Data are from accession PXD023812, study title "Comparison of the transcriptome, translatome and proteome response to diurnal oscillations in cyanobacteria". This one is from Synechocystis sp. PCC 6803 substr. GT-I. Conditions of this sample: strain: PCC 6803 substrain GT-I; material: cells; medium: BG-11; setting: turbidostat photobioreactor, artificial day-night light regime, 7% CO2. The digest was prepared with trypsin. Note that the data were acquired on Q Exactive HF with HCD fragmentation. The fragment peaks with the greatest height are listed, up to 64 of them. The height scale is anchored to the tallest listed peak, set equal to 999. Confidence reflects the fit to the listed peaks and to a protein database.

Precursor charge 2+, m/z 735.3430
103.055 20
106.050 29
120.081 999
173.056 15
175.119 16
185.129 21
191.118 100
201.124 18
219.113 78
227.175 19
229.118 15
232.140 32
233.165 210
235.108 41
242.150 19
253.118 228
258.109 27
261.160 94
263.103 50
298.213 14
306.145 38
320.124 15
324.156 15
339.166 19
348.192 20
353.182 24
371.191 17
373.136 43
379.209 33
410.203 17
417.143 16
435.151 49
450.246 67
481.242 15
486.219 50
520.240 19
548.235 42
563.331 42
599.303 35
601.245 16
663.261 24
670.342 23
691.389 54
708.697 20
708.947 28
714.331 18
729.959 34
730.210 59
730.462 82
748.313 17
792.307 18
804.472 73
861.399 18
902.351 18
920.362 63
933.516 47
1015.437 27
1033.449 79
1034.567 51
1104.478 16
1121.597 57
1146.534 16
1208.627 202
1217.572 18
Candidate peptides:
1. GDFDLDEQILAFS	99%
Chemical formula: C66H96N14O24
Theoretical neutral mass: 1468.6722 Da
Intensity explained: 61%
Measured neutral mass: 1468.671 Da
Order taken from the database: G1-D2
Explained peaks: y1 = 106.050; Imm-F = 120.081; b2 = 173.056; int(LA) = 185.129; int(AF-CO) = 191.118; int(DL-CO) = 201.124; int(AF) = 219.113; int(IL) = 227.175; int(DL) = 229.118; y2-H2O = 235.108; int(QI) = 242.150; y2 = 253.118; int(EQ) = 258.109; int(DF) = 263.103; int(ILA) = 298.213; y3-H2O = 306.145; b3 = 320.124; y3 = 324.156; int(EQI-H2O) = 353.182; int(EQI) = 371.191; int(DEQ) = 373.136; b4-H2O = 417.143; b4 = 435.151; int(LDEQ) = 486.219; a5 = 520.240; b5 = 548.235; b6 = 663.261; b7 = 792.307; b8-H2O = 902.351; b8 = 920.362; b9-H2O = 1015.437; b9 = 1033.449; b10 = 1146.534; b11 = 1217.572
Probable second peptide in the scan: FLSSTELQIAFGR/2 at m/z 734.89, with y1 = 175.119; y2 = 232.140; b2 = 261.160; b3 = 348.192; y3 = 379.209; y4 = 450.246; y5 = 563.331; y6 = 691.389; y7 = 804.472; y8 = 933.516; y9 = 1034.567; y10 = 1121.597; y11 = 1208.627